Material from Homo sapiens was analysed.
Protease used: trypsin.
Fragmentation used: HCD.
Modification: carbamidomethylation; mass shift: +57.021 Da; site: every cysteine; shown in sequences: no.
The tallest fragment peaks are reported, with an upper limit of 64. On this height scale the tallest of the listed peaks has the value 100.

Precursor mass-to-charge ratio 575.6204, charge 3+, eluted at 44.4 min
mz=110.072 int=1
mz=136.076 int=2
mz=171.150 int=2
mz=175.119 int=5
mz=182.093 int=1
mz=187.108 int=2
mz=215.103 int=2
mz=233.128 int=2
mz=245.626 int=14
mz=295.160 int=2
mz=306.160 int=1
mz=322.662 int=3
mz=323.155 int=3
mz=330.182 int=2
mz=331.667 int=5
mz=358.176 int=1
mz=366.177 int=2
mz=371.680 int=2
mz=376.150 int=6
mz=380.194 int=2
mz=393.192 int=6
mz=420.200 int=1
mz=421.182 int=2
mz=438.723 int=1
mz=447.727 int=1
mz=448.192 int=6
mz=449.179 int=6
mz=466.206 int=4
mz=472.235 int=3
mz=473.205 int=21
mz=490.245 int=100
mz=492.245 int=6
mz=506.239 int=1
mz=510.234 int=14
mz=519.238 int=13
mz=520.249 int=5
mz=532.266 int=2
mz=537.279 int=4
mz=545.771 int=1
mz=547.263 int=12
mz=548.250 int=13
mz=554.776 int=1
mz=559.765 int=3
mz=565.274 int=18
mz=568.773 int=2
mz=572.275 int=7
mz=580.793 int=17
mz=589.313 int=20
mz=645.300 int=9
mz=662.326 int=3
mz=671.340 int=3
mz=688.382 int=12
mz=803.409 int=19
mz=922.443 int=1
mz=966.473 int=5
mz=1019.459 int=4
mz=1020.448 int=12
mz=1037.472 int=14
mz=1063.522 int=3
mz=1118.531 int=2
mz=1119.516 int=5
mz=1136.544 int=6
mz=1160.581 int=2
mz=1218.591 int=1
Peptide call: QAEHVPPYDVVPSMR
Match probability: 0.99
Not ruled out: -
Molecular formula: C76H117N21O23S; Calculated mass: 1723.8352 Da; Backbone bonds with an ion: 11 of 14; Protein: Voltage-dependent L-type calcium channel subunit beta-3 (CACNB3, P54284); Taxon: Homo sapiens; Residues whose order the peaks leave open: Q1-H4
Explained peaks: 175.12 (y1); 306.16 (y2); 393.19 (y3); 490.25 (y4); 245.63 (y4 2+); 589.31 (y5); 295.16 (y5 2+); 688.38 (y6); 803.41 (y7); 966.47 (y8); 1063.52 (y9); 532.27 (y9 2+); 1160.58 (y10); 580.79 (y10 2+); 466.21 (b4); 565.27 (b5); 662.33 (b6); 331.67 (b6 2+); 380.19 (b7 2+); 922.44 (b8); 1037.47 (b9); 519.24 (b9 2+); 1136.54 (b10); 568.77 (b10 2+); 472.24 (y4-H2O); 182.09 (b2-H2O); 448.19 (b4-H2O); 449.18 (b4-NH3); 547.26 (b5-H2O); 548.25 (b5-NH3); 645.30 (b6-NH3); 322.66 (b6-H2O 2+); 323.16 (b6-NH3 2+); 371.68 (b7-NH3 2+); 1019.46 (b9-H2O); 1020.45 (b9-NH3); 510.23 (b9-H2O 2+); 1118.53 (b10-H2O); 1119.52 (b10-NH3); 559.77 (b10-H2O 2+); 1218.59 (b11-NH3); 537.28 (a5); 187.11 (int DV-CO); 215.10 (int DV); 358.18 (int PPY); 366.18 (int EHV); 376.15 (int PYD); 473.21 (int PPYD); 572.28 (int PPYDV); 671.34 (int PPYDVV); 110.07 (immonium H); 136.08 (immonium Y)